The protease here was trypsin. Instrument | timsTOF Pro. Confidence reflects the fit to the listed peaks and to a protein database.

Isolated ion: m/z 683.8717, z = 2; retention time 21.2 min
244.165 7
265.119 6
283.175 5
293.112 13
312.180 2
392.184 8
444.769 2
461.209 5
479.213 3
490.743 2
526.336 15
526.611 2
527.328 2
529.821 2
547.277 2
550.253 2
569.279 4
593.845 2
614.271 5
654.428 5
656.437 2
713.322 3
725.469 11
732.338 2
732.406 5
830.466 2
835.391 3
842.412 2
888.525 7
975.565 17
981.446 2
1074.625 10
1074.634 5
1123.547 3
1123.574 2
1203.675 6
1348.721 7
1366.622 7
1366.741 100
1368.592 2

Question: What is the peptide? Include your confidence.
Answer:
1) YEVSYAKPGKPK | 99%

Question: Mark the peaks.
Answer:
  244.165 y2
  265.119 a2
  283.175 int. KPG
  293.112 b2
  392.184 b3
  444.769 y8^2
  461.209 b4-H2O
  479.213 b4
  526.336 y5
  654.428 y6
  713.322 b6
  725.469 y7
  888.525 y8
  975.565 y9
  1074.634 y10
  1123.574 b10
  1203.675 y11
  1366.741 precursor

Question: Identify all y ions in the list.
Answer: y2, y5, y6, y7, y8, y9, y10 and y11.

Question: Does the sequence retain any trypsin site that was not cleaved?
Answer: No site was missed.